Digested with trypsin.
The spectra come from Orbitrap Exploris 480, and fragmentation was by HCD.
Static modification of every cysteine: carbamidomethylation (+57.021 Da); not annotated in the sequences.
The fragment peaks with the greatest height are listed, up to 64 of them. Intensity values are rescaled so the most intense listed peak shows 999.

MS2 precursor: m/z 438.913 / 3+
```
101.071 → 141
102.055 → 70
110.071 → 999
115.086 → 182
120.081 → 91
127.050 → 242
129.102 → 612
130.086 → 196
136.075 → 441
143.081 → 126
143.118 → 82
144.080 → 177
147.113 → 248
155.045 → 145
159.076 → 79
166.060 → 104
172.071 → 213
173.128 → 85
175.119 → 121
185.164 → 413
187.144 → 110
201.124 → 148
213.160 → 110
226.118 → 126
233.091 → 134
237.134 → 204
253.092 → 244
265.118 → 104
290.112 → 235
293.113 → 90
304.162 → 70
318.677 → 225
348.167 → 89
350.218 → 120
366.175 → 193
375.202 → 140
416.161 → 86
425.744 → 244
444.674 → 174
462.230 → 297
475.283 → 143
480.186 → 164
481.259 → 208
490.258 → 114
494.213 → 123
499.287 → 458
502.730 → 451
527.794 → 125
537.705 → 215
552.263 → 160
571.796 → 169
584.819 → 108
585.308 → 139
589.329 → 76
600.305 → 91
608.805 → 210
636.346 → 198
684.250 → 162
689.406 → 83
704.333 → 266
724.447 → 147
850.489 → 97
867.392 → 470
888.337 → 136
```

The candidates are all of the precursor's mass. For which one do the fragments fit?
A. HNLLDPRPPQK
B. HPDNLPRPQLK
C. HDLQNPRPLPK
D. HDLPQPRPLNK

Candidate D. The matched b and y ions number 3 for A, 3 for B, 7 for C and 9 for D.

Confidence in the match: 0.99
Peak assignments:
101.071	immonium Q
110.071	immonium H
127.050	b2++
129.102	y1-H2O
130.086	y1-NH3
147.113	y1
253.092	b2
348.167	b3-H2O
366.175	b3
475.283	y8++
527.794	b9++
584.819	b10++
589.329	y10++
689.406	int. PQPRPL
724.447	y6